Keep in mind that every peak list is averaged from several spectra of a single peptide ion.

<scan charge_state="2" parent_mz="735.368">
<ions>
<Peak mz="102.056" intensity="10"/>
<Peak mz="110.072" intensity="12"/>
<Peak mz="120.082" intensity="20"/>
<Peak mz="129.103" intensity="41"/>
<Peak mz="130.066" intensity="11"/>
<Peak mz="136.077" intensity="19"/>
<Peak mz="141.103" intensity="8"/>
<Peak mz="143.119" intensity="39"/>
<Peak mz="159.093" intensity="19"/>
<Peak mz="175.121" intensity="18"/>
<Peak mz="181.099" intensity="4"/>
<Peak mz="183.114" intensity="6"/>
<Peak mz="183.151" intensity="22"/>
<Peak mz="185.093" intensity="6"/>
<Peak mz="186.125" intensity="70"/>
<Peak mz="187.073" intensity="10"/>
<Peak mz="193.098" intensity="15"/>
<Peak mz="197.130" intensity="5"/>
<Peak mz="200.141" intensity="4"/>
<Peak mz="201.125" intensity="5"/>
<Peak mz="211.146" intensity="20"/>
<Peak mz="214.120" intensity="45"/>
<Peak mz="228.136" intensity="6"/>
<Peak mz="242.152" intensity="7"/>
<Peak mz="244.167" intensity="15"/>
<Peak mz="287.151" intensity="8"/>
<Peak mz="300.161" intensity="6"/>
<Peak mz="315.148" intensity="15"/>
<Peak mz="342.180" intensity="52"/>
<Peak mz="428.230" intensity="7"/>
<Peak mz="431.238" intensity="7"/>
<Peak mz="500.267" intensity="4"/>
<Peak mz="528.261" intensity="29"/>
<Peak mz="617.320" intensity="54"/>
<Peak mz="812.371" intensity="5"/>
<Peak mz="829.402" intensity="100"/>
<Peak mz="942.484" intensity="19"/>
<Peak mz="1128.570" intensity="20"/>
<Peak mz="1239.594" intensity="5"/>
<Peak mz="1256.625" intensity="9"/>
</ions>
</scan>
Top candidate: [+57.0215]-GVQWIPDWGQAR
Estimated confidence: secure
Not ruled out: none
Modifications: carbamidomethylation on the N-terminus
Calculated mass: 1468.7211 Da
Explained intensity: 69%
Cleavages seen: 7 of 11
Source protein: Isoleucine--tRNA ligase (ileS, P00956)
Fragment ions: 159.093 -> imm. W | 175.121 -> y1 | 183.151 -> int. IP-CO | 186.125 -> a2 | 200.141 -> int. VQ-CO | 211.146 -> int. IP | 214.120 -> b2 | 228.136 -> int. VQ | 287.151 -> int. QW-CO | 315.148 -> int. QW | 342.180 -> b3 | 428.230 -> int. QWI | 431.238 -> y4 | 500.267 -> a4 | 528.261 -> b4 | 617.320 -> y5 | 812.371 -> y7-NH3 | 829.402 -> y7 | 942.484 -> y8 | 1128.570 -> y9 | 1239.594 -> y10-NH3 | 1256.625 -> y10

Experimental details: This one is from Escherichia coli. Fragmentation used: HCD.